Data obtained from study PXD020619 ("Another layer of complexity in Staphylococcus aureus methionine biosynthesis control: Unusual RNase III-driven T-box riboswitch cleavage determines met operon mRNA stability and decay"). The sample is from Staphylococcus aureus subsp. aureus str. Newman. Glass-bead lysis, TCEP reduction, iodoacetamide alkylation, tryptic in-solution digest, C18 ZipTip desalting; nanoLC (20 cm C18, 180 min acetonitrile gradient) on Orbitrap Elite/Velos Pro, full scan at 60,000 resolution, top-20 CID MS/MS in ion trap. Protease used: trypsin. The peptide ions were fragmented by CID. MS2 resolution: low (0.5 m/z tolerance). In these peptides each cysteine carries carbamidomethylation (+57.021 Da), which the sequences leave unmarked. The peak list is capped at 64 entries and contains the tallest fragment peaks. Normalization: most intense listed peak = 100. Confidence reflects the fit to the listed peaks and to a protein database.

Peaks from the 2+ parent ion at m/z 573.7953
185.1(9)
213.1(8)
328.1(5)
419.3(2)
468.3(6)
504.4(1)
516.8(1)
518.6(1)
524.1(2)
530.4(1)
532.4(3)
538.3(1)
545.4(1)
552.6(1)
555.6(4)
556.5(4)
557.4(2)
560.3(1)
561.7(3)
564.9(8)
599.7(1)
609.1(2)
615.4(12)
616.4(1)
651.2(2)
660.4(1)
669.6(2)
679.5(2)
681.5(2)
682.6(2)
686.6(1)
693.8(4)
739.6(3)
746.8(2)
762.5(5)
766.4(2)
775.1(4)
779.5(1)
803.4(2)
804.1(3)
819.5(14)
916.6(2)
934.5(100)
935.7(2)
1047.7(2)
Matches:
1) VIDGFFSSFK - near certain, 99%
Modified residues: none
Molecular formula: C56H79N11O15
Theoretical neutral mass: 1145.5757 Da
Intensity explained: 74%
Order not shown by the fragments: S7-K10
Ions assigned: 468.3 y4+; 615.4 y5+; 762.5 y6+; 819.5 y7+; 934.5 y8+; 1047.7 y9+; 213.1 b2+; 328.1 b3+; 532.4 b5+; 679.5 b6+; 185.1 a2+; 564.9 prec-H2O++; 616.4 y5+ isotope; 935.7 y8+ isotope